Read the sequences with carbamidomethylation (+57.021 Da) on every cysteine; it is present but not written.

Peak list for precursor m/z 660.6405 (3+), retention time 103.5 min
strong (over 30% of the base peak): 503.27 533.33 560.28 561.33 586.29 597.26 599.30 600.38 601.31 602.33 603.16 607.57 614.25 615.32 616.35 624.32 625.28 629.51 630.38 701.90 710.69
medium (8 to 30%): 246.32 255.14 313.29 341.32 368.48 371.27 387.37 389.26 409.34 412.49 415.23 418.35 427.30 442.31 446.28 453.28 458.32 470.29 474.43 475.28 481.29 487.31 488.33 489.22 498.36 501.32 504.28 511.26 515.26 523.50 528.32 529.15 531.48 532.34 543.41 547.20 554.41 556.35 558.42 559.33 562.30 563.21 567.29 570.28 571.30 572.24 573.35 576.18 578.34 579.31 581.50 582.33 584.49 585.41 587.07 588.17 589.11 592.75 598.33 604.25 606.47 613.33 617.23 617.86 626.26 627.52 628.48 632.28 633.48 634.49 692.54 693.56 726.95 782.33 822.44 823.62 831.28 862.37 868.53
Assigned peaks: 617.86 is y13^2; 533.33 is b5; 573.35 is b14^2; 710.69 is b16^2 +HH; 418.35 is b4 or y6^2
Rank 1: GRFGDRGGGGGGGGHHRDDR
Confidence in the match: 65%

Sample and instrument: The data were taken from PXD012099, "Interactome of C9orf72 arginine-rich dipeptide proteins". Source organism: Drosophila melanogaster. Conditions of this sample: material: brain (adult neurons); genotype: elavGS-driven polyPR (90-100 repeats) with GSTAP tag; treatment: bait: polyPR; extract: tandem affinity purification (GSTAP). The peptides come from proteins digested with trypsin. Acquisition details: instrument LTQ Orbitrap Velos, fragmentation CID. Fragment tolerance: 0.5 m/z.